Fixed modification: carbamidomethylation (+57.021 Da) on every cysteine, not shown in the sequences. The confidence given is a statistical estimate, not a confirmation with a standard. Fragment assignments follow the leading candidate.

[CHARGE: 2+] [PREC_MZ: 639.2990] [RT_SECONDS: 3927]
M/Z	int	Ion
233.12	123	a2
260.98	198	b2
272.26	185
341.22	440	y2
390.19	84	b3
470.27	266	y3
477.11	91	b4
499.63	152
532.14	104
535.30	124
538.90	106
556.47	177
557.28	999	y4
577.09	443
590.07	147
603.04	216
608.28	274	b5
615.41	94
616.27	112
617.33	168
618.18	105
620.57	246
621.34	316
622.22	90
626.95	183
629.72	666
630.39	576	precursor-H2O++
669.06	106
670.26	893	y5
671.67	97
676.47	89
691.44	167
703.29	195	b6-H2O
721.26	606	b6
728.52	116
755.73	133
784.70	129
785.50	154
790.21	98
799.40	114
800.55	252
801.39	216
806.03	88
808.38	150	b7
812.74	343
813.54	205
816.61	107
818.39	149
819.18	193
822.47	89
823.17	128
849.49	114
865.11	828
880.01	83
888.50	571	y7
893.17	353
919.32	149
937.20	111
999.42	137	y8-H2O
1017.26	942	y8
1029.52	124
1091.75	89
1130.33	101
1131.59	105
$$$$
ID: LFESMLSECR[Label:13C(6)], probability 0.99
Mods: a heavy SILAC label on R10
Error: -4.1 ppm
Bond coverage: 7 of 9
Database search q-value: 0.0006
Protein match: Signal recognition particle subunit SRP68 (Srp68, Q8BMA6)
Location: 335-344
Species: Mus musculus
Neutral mass: 1276.583 Da
Residues the ladder does not order: L1-F2, C9-R10

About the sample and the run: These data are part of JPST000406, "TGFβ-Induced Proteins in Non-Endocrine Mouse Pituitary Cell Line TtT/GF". Derived from Mus musculus. Recorded for this sample: strain: TtT/GF; material: cultured cells; silac mix: vehicle (light) and TGFβ (heavy); fraction: fraction 4. Enzymatic digestion was performed using trypsin. Which instrument? LTQ Orbitrap. Fragment masses are of low resolution, good to about 0.5 m/z.